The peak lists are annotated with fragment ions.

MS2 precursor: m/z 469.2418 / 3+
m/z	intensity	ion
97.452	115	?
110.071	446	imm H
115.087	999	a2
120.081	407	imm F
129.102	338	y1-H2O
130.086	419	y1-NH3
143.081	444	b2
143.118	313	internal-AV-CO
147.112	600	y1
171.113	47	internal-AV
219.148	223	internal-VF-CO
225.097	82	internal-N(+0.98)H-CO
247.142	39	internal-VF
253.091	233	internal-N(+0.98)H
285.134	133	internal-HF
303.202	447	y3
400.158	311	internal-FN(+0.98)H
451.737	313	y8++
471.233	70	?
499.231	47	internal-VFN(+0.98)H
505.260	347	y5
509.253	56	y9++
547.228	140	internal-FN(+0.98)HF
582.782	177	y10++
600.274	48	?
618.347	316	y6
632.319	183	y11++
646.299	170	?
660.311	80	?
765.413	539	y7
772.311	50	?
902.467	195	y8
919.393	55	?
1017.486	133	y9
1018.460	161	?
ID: AAVFN(+0.98)HFISDGVK
Posterior probability: 99%
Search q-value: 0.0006 | Stretches of unproven order: S9-D10, G11-V12

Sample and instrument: Cleaved with trypsin. Spectra were acquired on Q Exactive Plus.